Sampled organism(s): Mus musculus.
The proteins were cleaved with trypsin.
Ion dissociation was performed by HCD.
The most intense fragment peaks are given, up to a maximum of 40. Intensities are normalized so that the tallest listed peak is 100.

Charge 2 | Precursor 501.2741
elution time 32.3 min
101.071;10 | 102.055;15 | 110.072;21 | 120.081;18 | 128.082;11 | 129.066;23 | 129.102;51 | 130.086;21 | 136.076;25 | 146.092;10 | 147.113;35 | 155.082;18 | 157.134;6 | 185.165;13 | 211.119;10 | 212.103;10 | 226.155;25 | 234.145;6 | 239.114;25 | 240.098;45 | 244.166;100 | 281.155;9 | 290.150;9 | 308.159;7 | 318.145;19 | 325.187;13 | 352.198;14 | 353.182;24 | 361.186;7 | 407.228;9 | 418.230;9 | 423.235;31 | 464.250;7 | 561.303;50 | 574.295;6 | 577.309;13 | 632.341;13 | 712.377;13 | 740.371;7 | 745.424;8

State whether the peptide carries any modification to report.
None.

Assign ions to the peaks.
mz,ion
147.113,y1 +K
244.166,y2 +P
407.228,y3 +Y
464.250,y4 +G
561.303,y5 +P
281.155,y5²⁺
632.341,y6 +A
745.424,y7 +L
129.102,y1-H2O
130.086,y1-NH3
226.155,y2-H2O
308.159,y6-NH3²⁺
239.114,b2-H2O
240.098,b2-NH3
352.198,b3-H2O
353.182,b3-NH3
423.235,b4-H2O
577.309,b6-H2O
740.371,b7-H2O
101.071,a1
155.082,int PG
318.145,int PGY
136.076,Y immonium

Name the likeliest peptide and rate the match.
1) QQLAPGYPK | 99%

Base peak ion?
For m/z 244.166, the assignment is y2: the last 2 residues (PK), charge 1+.

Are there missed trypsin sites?
None.